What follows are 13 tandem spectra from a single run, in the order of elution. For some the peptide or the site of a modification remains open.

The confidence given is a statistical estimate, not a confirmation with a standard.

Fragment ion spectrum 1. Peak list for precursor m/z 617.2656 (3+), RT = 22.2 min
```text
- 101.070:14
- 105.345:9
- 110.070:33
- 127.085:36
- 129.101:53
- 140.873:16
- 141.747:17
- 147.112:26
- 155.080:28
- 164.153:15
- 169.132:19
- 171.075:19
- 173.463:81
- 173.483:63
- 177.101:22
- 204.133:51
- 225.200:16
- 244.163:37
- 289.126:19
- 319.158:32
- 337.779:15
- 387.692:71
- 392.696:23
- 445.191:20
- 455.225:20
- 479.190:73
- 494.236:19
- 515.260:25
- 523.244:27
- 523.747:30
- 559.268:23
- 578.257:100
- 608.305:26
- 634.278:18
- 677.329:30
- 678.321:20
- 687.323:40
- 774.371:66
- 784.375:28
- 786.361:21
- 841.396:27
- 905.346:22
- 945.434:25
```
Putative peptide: GGKDSC[+57.0215]QGDGGGPVVC[+57.0215]N[+0.9840]GK
Match confidence: highly likely
Fragment annotation:
mz,ion
101.070,Imm-Q
129.101,y1-H2O
147.112,y1
171.075,b4-NH3²⁺
204.133,y2
319.158,y3
387.692,y7²⁺
479.190,y4
578.257,y5
677.329,y6
774.371,y7
905.346,b9
945.434,y10

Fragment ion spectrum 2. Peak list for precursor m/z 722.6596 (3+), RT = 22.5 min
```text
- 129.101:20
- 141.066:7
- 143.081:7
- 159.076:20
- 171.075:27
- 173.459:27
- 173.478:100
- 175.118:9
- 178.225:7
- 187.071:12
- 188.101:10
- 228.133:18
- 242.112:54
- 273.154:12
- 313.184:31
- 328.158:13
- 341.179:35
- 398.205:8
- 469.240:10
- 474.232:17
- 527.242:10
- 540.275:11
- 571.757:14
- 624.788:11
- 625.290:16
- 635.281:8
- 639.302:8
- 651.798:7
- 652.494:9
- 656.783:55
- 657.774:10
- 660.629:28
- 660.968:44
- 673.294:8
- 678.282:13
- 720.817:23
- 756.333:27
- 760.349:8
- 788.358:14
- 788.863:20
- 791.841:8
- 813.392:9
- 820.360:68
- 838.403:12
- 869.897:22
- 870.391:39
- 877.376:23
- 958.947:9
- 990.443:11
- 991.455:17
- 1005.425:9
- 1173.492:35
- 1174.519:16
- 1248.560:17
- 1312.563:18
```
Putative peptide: GEP[+15.9949]GAVGAAGAP[+15.9949]GHQGAAGM[+15.9949]P[+15.9949]GER
Match confidence: more likely than not
Fragment annotation:
mz,ion
159.076,a2
175.118,y1
187.071,b2
228.133,internal GAV
242.112,internal P[+15.9949]GA
328.158,internal QGAA
341.179,internal P[+15.9949]GAV
469.240,internal P[+15.9949]GAVGA
474.232,y4
527.242,b6
571.757,y11²⁺
624.788,y13-CH4SO²⁺
625.290,y13-CH4SO²⁺ iso1
656.783,y13²⁺
660.629,y22³⁺
660.968,y22³⁺ iso1
678.282,y6
720.817,y15²⁺
756.333,y16²⁺
791.841,y17²⁺
820.360,y8
869.897,y19²⁺
870.391,y19²⁺ iso1
877.376,y9
990.443,y22²⁺
1005.425,y10
1248.560,y13-CH4SO
1312.563,y13

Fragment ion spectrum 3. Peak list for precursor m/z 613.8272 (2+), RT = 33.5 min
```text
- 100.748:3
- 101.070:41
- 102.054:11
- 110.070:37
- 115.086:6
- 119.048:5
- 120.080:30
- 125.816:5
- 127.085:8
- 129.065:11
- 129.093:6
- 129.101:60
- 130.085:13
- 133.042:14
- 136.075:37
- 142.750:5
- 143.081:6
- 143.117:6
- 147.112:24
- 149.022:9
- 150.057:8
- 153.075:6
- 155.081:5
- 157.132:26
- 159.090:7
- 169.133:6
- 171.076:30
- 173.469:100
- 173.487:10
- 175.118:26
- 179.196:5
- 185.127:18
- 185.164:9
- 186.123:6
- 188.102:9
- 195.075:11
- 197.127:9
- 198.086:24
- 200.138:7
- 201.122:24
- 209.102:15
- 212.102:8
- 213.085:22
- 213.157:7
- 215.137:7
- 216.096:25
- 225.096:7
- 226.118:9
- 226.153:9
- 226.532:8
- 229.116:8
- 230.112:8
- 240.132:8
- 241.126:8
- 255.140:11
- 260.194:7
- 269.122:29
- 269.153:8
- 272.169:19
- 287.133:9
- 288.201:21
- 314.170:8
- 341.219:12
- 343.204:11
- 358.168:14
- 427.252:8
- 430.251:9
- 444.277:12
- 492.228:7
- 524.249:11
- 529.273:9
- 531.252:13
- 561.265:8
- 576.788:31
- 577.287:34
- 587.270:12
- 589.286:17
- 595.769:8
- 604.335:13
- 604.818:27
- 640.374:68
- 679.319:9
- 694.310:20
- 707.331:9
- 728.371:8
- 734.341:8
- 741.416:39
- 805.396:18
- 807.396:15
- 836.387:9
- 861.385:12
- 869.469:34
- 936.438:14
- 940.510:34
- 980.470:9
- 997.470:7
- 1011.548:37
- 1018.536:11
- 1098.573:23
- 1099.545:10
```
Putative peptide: [+57.0215]-ASAAQTPLSPAR
Match confidence: highly likely
Fragment annotation:
mz,ion
101.070,a1
129.065,b1
175.118,y1
188.102,a2
198.086,b2-H2O
212.102,internal SAA-H2O
216.096,b2
230.112,internal SAA
269.122,b3-H2O
287.133,b3
343.204,y3
358.168,b4
587.270,b6
604.818,parent-H2O²⁺
640.374,y6
741.416,y7
869.469,y8
940.510,y9
1011.548,y10
1098.573,y11

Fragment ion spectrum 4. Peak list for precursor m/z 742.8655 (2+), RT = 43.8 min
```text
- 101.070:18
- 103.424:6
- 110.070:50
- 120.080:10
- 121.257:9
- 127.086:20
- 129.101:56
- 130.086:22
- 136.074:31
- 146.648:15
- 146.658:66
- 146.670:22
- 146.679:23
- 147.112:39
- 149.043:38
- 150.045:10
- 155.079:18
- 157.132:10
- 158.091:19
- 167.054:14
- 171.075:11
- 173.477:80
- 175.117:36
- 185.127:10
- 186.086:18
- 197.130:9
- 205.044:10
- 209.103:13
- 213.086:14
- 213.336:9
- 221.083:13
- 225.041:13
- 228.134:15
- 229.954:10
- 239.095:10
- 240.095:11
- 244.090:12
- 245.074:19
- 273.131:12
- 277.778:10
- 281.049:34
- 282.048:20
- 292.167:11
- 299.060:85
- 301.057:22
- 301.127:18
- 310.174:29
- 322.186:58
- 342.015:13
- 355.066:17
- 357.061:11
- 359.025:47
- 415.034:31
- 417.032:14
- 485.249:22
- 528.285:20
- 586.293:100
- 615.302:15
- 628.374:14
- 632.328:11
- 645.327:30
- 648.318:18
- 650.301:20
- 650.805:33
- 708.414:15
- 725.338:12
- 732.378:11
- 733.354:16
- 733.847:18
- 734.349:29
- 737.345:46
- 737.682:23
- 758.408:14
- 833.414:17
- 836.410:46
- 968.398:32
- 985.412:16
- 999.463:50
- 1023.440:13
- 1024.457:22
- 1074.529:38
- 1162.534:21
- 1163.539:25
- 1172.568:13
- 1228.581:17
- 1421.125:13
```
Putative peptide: LAHYYPINSDYK as its M+1 isotope
Match confidence: almost certain
Fragment annotation:
mz,ion
110.070,Imm-H
129.101,y1-H2O
130.086,y1-NH3
136.074,Imm-Y
147.112,y1
157.132,a2
185.127,b2
310.174,y2
322.186,b3
485.249,b4
650.301,y10²⁺
650.805,y10²⁺ iso1
733.354,parent-H2O²⁺
733.847,parent-NH3²⁺
734.349,parent-NH3²⁺ iso1
836.410,y7
999.463,y8
1162.534,y9
1163.539,y9 iso1

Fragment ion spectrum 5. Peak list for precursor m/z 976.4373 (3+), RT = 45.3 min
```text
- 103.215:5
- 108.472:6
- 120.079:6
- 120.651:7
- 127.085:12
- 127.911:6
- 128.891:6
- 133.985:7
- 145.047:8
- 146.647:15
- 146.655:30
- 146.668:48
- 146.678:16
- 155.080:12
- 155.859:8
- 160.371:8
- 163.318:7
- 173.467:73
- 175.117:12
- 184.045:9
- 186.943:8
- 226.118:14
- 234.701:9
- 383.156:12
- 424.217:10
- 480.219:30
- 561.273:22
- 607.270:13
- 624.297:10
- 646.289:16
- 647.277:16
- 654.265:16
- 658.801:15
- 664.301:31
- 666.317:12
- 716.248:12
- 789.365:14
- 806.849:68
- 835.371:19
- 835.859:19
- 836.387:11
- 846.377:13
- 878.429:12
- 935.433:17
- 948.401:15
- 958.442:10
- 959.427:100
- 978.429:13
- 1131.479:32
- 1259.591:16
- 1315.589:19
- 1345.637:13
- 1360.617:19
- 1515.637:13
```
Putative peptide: GPP[+15.9949]GPNGAP[+15.9949]GAAGPQGPP[+15.9949]GDVGDP[+15.9949]GPMGGSGQR
Match confidence: less likely
Fragment annotation:
mz,ion
127.085,a2
155.080,b2
175.117,y1
226.118,internal PQ
383.156,internal PP[+15.9949]GD
480.219,y10²⁺
561.273,y6
607.270,y13-NH3²⁺
646.289,b8-H2O
647.277,b8-NH3
664.301,b8
789.365,y8
806.849,y17²⁺
835.371,y18²⁺
846.377,y9
958.442,b12-H2O
959.427,y10
1131.479,y12
1315.589,b16
1515.637,y16

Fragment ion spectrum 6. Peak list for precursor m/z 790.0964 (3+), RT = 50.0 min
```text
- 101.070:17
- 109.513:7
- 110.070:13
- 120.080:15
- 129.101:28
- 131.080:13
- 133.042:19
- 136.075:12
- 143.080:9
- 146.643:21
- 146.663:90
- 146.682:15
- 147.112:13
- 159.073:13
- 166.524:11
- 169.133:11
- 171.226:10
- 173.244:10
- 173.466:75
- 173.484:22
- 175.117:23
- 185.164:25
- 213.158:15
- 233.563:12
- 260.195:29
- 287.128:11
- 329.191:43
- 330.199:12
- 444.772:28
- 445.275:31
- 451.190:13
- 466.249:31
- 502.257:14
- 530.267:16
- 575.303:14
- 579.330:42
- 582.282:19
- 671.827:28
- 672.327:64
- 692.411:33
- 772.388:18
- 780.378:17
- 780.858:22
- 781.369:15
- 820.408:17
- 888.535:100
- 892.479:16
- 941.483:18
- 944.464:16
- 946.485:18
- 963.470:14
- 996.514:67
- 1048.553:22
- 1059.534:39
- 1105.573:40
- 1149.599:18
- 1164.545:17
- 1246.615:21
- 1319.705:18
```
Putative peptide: VLQATAHAQTQLGC[+57.0215]PVIIHPGR as its M+1 isotope
Match confidence: almost certain
Fragment annotation:
mz,ion
101.070,Imm-Q
110.070,Imm-H
133.042,Imm-C(cam)
175.117,y1
185.164,a2
213.158,b2
329.191,y3
444.772,y8²⁺
445.275,y8²⁺ iso1
466.249,y4
502.257,b10-H2O²⁺
575.303,b11²⁺
579.330,y5
692.411,y6
780.378,b15-NH3²⁺
888.535,y8
892.479,y16²⁺
1048.553,y9
1105.573,y10
1149.599,b11
1319.705,b13

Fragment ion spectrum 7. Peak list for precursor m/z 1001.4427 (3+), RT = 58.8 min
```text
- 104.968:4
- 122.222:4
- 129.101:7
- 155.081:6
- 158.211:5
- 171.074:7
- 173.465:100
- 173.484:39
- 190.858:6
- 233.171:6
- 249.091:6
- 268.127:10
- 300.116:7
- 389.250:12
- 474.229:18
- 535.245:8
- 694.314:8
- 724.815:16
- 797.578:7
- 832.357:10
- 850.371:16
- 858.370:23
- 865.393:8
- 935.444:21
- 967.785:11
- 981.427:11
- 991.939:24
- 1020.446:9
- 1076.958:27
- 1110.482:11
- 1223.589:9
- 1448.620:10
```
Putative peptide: GPP[+15.9949]GFGTGYP[+15.9949]GP[+15.9949]PGP[+15.9949]PGP[+15.9949]PGAEGETGYP[+15.9949]GER
Match confidence: less likely
Alternatives: GP[+15.9949]PGFGTGYP[+15.9949]GPP[+15.9949]GP[+15.9949]PGP[+15.9949]PGAEGETGYP[+15.9949]GER (less likely); GP[+15.9949]PGFGTGYP[+15.9949]GP[+15.9949]PGPP[+15.9949]GP[+15.9949]PGAEGETGYP[+15.9949]GER (less likely); GP[+15.9949]PGFGTGYP[+15.9949]GP[+15.9949]PGP[+15.9949]PGPP[+15.9949]GAEGETGYP[+15.9949]GER (less likely)
Localization is not certain.
Fragment annotation under the best match:
mz,ion
155.081,b2
171.074,internal P[+15.9949]G
268.127,b3
300.116,internal P[+15.9949]GE
474.229,y4
535.245,internal P[+15.9949]PGP[+15.9949]PG
694.314,y6
724.815,y14²⁺
832.357,b9-H2O
850.371,b9
858.370,y17²⁺
981.427,y9
991.939,y20²⁺
1020.446,b11
1076.958,y22²⁺
1110.482,y10
1448.620,y14

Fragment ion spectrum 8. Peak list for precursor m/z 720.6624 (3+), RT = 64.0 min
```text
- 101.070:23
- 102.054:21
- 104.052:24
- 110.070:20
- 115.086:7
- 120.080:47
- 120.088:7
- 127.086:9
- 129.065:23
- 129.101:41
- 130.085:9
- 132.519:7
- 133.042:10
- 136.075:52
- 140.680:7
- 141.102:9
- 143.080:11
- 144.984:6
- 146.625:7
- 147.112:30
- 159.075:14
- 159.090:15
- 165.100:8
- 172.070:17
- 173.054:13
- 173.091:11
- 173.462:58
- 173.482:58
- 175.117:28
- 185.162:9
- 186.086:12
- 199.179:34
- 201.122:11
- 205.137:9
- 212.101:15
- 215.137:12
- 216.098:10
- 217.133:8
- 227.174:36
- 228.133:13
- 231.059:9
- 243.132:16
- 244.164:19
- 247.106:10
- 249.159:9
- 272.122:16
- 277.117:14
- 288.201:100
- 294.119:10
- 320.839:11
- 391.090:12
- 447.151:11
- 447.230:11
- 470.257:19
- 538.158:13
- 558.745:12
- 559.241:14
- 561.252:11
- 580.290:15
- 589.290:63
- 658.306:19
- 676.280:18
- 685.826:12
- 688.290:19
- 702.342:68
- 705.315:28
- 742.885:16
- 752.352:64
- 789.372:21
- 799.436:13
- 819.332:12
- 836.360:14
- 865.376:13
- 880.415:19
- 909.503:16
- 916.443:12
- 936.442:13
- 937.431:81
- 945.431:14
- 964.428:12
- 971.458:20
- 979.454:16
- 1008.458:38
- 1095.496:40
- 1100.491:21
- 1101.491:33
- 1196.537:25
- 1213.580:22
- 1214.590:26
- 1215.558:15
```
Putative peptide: [+43.0058]-QKFEEMQTSAGQYGEDLR
Match confidence: more likely than not
Fragment annotation:
mz,ion
101.070,Imm-Q
102.054,Imm-E
104.052,Imm-M
120.080,Imm-F
136.075,Imm-Y
172.070,b1
175.117,y1
216.098,internal SAG
288.201,y2
447.230,b3
559.241,b4-NH3
589.290,y5
688.290,b5-NH3
705.315,b5
752.352,y6
819.332,b6-NH3
836.360,b6
880.415,y7
937.431,y8
1008.458,y9
1095.496,y10
1196.537,y11

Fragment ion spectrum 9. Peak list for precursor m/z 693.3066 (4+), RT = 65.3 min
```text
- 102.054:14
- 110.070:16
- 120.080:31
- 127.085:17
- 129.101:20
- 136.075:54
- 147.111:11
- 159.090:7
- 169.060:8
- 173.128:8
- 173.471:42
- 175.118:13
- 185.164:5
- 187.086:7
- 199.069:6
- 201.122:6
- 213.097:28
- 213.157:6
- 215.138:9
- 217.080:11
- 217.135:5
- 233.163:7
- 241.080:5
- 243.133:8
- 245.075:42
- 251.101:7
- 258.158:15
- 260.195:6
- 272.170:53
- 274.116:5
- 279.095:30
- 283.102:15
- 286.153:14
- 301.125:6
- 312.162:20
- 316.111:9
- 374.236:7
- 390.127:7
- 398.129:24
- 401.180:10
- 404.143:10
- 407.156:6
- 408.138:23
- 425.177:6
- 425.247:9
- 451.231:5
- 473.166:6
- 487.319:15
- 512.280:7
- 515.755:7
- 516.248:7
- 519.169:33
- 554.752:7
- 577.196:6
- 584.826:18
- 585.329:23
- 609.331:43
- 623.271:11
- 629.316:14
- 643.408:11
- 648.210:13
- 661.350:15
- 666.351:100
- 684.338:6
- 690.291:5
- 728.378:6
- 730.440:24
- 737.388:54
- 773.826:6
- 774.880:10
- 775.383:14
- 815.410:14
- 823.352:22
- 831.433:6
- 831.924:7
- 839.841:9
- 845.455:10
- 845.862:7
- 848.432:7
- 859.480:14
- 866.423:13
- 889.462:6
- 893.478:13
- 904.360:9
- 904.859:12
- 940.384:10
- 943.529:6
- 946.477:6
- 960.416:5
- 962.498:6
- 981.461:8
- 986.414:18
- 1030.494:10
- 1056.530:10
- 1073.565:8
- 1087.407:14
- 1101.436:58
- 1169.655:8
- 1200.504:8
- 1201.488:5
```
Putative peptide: HNNDTQHIWESDSNEFSVIEDPR as its M+1 isotope
Match confidence: about even
Alternatives: HNNDTQHIWESDSN[+0.9840]EFSVIEDPR (less likely); HN[+0.9840]NDTQHIWESDSNEFSVIEDPR (less likely)
A deamidated peptide is hard to tell from a heavier isotope of the unmodified one.
Fragment annotation under the best match:
mz,ion
102.054,Imm-E
110.070,Imm-H
120.080,Imm-F
159.090,Imm-W
175.118,y1
272.170,y2
283.102,b5-NH3²⁺
516.248,y4
629.316,y5
728.378,y6
773.826,b13-H2O²⁺
815.410,y7
839.841,b14²⁺
904.360,b15²⁺
904.859,b15²⁺ iso1
960.416,b8
962.498,y8

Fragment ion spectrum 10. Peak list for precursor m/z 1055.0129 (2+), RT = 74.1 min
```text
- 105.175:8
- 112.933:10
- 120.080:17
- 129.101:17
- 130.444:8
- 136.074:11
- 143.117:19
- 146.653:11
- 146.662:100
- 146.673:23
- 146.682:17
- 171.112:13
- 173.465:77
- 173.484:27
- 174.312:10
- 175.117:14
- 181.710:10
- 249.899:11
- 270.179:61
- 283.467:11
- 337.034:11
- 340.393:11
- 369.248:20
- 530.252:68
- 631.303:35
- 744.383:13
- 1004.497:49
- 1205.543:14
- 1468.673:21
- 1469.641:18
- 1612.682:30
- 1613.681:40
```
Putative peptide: GLVVQGSN[+0.9840]GEYPYLTPEER
Match confidence: highly likely
Fragment annotation:
mz,ion
136.074,Imm-Y
143.117,a2
171.112,b2
175.117,y1
270.179,b3
369.248,b4
530.252,y4
631.303,y5
744.383,y6
1004.497,y8
1612.682,y14
1613.681,y14 iso1

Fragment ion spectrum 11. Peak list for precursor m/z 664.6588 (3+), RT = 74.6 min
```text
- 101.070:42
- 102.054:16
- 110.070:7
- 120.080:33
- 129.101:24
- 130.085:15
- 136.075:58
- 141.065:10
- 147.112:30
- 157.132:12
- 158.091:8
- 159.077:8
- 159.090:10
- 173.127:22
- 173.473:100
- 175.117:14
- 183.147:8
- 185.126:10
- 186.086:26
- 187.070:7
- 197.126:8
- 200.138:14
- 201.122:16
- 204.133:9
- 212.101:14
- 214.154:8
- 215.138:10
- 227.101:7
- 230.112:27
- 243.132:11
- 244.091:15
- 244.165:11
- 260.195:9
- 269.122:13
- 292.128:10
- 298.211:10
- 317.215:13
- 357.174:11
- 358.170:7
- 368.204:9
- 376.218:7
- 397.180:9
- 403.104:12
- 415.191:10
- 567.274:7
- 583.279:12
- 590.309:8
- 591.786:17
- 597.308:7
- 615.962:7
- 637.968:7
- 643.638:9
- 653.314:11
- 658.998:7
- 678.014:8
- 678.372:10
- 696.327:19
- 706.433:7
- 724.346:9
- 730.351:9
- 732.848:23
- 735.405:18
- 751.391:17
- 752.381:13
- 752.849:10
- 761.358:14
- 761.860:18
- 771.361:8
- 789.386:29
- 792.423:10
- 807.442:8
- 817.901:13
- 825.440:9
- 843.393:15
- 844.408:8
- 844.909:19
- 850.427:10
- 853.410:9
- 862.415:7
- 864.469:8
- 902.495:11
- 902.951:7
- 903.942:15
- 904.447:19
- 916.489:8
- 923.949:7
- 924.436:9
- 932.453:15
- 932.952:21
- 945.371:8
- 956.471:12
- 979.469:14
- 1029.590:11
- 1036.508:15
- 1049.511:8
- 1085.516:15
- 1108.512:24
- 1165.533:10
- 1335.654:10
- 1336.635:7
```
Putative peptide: [+57.0215]-AGTQIENIEEDFRDGLK
Match confidence: highly likely
Fragment annotation:
mz,ion
101.070,a1
102.054,Imm-E
120.080,Imm-F
129.101,y1-H2O
130.085,y1-NH3
147.112,y1
158.091,a2
186.086,b2
260.195,y2
269.122,b3-H2O
317.215,y3
357.174,internal IEN
368.204,y6²⁺
397.180,b4-H2O
415.191,b4
724.346,y12-NH3²⁺
732.848,y12²⁺
735.405,y6
771.361,b7
789.386,y13²⁺
844.408,y14-H2O²⁺
844.909,y14-NH3²⁺
850.427,y7
853.410,y14²⁺
903.942,y15²⁺
904.447,y15²⁺ iso1
923.949,y16-NH3²⁺
932.453,y16²⁺
932.952,y16²⁺ iso1
979.469,y8
1108.512,y9
1335.654,y11

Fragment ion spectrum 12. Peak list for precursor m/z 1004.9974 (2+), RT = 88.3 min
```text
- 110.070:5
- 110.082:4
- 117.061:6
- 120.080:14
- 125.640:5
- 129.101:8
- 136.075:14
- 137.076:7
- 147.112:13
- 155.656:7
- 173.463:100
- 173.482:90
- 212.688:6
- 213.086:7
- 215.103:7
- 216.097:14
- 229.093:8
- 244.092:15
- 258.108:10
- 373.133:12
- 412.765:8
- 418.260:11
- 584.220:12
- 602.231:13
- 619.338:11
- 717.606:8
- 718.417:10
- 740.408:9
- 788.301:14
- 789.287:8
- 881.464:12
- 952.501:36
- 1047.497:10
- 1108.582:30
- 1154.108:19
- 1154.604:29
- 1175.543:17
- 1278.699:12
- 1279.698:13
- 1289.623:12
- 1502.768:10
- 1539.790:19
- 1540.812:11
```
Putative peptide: [+43.0058]-DVDQTEGLGVAYVSNSIAK
Match confidence: highly likely
Fragment annotation:
mz,ion
129.101,y1-H2O
136.075,Imm-Y
147.112,y1
258.108,b2
373.133,b3
418.260,y4
584.220,b5-H2O
602.231,b5
619.338,y6
718.417,y7
788.301,b7
881.464,y8
952.501,y9
1108.582,y11
1278.699,y13
1279.698,y13 iso1

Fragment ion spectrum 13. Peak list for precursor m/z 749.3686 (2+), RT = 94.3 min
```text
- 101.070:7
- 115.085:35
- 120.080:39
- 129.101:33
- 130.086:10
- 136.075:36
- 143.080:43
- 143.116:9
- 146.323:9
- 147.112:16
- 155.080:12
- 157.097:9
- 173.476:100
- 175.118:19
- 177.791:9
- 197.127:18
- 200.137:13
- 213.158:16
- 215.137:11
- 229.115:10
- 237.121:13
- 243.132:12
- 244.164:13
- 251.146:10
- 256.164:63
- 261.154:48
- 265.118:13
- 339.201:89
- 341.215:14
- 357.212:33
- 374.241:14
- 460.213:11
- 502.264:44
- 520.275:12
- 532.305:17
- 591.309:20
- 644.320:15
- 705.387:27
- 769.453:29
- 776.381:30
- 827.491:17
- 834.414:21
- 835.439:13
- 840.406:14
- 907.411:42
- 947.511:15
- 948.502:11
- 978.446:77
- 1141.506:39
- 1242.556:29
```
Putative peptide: [+43.0058]-VLTYAMEDSAINK
Match confidence: highly likely
Fragment annotation:
mz,ion
115.085,a1
129.101,y1-H2O
130.086,y1-NH3
136.075,Imm-Y
143.080,b1
147.112,y1
197.127,internal LT-H2O
215.137,internal LT
237.121,internal TY-CO
256.164,b2
261.154,y2
265.118,internal TY
339.201,b3-H2O
357.212,b3
374.241,y3
502.264,b4-H2O
520.275,b4
532.305,y5
591.309,b5
776.381,y7
907.411,y8
978.446,y9
1141.506,y10
1242.556,y11

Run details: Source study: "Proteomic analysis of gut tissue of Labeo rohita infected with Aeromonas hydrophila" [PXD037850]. Sample: Labeo rohita. Experimental condition: material: intestine tissue; treatment: vehicle (PBS injection); time: 48 hours post infection. The digesting enzyme was trypsin. Fragmentation: HCD; instrument: Orbitrap Fusion.